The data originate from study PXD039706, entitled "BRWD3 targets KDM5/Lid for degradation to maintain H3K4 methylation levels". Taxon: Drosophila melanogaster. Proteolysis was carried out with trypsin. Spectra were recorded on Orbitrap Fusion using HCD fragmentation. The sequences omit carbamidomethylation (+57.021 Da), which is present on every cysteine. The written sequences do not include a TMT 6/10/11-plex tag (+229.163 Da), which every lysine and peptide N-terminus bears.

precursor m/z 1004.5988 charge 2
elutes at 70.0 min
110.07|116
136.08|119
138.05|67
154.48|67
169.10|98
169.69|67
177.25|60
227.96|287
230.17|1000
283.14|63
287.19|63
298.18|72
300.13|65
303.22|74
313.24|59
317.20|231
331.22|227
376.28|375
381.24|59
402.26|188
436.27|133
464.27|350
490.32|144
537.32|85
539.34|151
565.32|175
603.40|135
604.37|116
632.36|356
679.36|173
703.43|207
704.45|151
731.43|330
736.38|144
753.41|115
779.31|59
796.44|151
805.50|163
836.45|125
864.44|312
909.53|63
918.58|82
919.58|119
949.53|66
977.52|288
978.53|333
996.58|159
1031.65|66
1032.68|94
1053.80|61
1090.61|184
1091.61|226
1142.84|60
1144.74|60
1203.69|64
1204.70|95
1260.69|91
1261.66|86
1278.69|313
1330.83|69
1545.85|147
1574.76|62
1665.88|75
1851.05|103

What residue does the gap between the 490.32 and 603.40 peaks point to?
Here the gap is 113.08, a match for leucine or isoleucine (L/I) with its residue mass of 113.08.

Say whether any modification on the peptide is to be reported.
No, nothing to report.

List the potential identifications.
TAYNGQIIITTINK
Chance of being right: 0.99
Close rivals: none found

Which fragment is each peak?
136.08 immonium Y | 230.17 whole tag | 300.13 int(NGQ) | 303.22 a1 | 331.22 b1 | 376.28 y1 | 402.26 b2 | 490.32 y2 | 537.32 a3 | 565.32 b3 | 603.40 y3 | 679.36 b4 | 704.45 y4 | 736.38 b5 | 805.50 y5 | 836.45 a6 | 864.44 b6 | 918.58 y6 | 949.53 a7 | 977.52 b7 | 978.53 b7 13C | 1090.61 b8 | 1091.61 b8 13C | 1144.74 y8 | 1203.69 b9 | 1204.70 b9 13C

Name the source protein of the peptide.
Atypical protein kinase C (aPKC, A1Z9X0), residues 35 to 48.

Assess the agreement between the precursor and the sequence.
+3.0 ppm, based on a calculated m/z of 1004.5958.